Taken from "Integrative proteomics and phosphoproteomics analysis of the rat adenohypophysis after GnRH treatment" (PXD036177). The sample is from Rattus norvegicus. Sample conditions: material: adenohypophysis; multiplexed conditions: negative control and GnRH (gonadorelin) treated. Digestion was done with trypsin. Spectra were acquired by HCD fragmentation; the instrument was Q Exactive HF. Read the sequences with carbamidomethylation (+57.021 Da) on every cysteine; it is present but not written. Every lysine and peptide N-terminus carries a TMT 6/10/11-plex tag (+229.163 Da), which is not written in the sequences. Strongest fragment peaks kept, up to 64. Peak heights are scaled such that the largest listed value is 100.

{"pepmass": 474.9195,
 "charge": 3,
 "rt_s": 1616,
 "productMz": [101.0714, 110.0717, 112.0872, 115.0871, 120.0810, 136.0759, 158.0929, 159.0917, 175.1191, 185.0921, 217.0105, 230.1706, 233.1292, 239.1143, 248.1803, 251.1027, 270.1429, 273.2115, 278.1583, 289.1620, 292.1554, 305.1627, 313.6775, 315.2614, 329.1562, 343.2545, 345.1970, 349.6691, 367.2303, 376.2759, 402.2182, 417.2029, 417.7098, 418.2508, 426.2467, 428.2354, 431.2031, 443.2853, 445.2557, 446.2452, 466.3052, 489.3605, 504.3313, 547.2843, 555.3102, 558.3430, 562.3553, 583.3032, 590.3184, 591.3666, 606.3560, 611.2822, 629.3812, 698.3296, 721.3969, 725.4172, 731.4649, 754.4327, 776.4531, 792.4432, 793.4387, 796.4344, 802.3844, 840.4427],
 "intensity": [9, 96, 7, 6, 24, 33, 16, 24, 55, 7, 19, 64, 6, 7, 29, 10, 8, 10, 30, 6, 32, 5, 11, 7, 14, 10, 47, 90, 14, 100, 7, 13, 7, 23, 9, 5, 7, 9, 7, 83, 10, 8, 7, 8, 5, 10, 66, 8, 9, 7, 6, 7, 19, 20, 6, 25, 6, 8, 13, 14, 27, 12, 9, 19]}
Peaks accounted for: 110.0717 Imm-H | 136.0759 Imm-Y | 159.0917 Imm-W | 230.1706 whole tag | 239.1143 int TH | 292.1554 b3^2 | 345.1970 b1 | 349.6691 b4^2 | 376.2759 y1 | 418.2508 a2 | 428.2354 b2-18 | 431.2031 b5^2 | 446.2452 b2 | 555.3102 a3 | 562.3553 y2 | 583.3032 b3 | 698.3296 b4 | 725.4172 y3 | 840.4427 y4
Likeliest peptide: N[+0.9840]THDYWK
Certainty: very high, 99%
Modifications: deamidation on N1 | Theoretical neutral mass: 1421.7345 Da | Error: +1.5 ppm | Species: Rattus norvegicus